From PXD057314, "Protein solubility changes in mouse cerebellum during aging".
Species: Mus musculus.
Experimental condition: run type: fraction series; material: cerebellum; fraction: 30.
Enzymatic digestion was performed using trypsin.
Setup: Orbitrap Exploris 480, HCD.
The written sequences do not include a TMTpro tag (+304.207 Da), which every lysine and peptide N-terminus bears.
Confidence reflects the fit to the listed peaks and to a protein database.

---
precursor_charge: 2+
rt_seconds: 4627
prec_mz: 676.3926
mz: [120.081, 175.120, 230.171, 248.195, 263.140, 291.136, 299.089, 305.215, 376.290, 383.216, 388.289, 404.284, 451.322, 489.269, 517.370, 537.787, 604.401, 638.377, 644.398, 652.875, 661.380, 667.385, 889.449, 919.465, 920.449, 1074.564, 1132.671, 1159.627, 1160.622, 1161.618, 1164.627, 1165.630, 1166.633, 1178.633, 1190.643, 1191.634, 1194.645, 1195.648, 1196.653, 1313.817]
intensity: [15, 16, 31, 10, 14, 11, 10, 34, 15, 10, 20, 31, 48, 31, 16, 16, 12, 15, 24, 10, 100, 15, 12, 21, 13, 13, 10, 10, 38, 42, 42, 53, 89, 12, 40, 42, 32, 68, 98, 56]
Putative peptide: VLSMQVQSR, probability 98%
Mods: only the fixed ones
Chemical formula: C51[13C]7H103N15[15N]2O17S
Precursor error: +6.8 ppm
Explained intensity: 12%
Backbone bonds with an ion: 4 of 8
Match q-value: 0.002
Protein's organism: Mus musculus
Measured neutral mass: 1350.771 Da
Interpreted peaks: {"305.215": "cleaved tag", "404.284": "b1", "517.370": "b2", "175.120": "y1", "667.385": "prec-H2O(2+)", "376.290": "a1", "604.401": "b3"}